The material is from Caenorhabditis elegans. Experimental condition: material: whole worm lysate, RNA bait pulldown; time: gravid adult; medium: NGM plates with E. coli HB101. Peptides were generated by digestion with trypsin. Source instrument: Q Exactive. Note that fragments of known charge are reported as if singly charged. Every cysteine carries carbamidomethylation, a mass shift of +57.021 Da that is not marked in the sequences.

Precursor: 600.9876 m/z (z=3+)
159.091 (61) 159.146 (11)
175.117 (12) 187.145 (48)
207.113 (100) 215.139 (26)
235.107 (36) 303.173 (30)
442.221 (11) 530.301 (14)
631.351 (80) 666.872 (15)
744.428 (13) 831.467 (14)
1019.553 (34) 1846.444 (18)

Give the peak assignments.
* 175.117 = y1 +R
* 303.173 = y2 +Q
* 530.301 = y4 +NI
* 631.351 = y5 +T
* 744.428 = y6 +L
* 831.467 = y7 +S
* 1019.553 = y9 +TS
* 235.107 = b2 +SF
* 207.113 = a2
* 187.145 = int(IT-CO)
* 215.139 = int(IT)

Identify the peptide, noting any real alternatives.
* SFIAYSITSSLTNIQR - firm

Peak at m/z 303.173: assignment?
The identity of the m/z 303.173 peak is y2: the last 2 residues (QR), charge 1+.

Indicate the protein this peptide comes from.
Sorting nexin lst-4 (lst-4, Q8I4E2), residues 245 to 260.

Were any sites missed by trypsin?
No missed sites.

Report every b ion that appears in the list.
b2.